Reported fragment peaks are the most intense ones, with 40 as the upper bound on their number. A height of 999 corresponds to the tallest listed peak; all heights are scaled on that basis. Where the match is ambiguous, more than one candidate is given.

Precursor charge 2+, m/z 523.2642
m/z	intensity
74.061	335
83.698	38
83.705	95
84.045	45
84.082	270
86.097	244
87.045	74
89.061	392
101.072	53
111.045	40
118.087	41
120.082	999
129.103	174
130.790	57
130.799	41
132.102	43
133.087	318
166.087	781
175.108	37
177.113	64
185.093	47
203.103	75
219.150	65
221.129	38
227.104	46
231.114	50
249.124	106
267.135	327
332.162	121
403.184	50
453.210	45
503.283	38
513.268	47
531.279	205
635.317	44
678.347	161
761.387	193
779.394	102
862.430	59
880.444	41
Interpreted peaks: [(166.09, "y1 +F"), (267.14, "y2 +T"), (531.28, "b5"), (678.35, "b6 +F"), (779.39, "b7 +T"), (880.44, "b8 +T"), (249.12, "y2-H2O"), (513.27, "b5-H2O"), (761.39, "b7-H2O"), (862.43, "b8-H2O"), (503.28, "a5"), (175.11, "internal TT-CO"), (185.09, "internal TT-H2O"), (203.10, "internal TT"), (403.18, "internal SSEV"), (74.06, "immonium T"), (84.05, "immonium E-H2O"), (84.08, "immonium K-NH3"), (120.08, "immonium F")]
Match: KSSEVFTTF [0.99]
Modifications: none
Formula: C48H72N10O16
Share of listed intensity explained: 65%
Bond coverage: 4 of 8
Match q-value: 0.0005
Protein: Alpha-taxilin (TXLNA, P40222)
Location: 403-411
Taxon: Homo sapiens
Measured neutral mass: 1044.514 Da
Order not fixed by the main ion series: K1-V5

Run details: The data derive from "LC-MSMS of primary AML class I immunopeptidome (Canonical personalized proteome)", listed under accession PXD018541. The analysed material came from Homo sapiens. Enzyme field: none; sample not digested. The mass spectrometer used for acquisition was Q Exactive HF.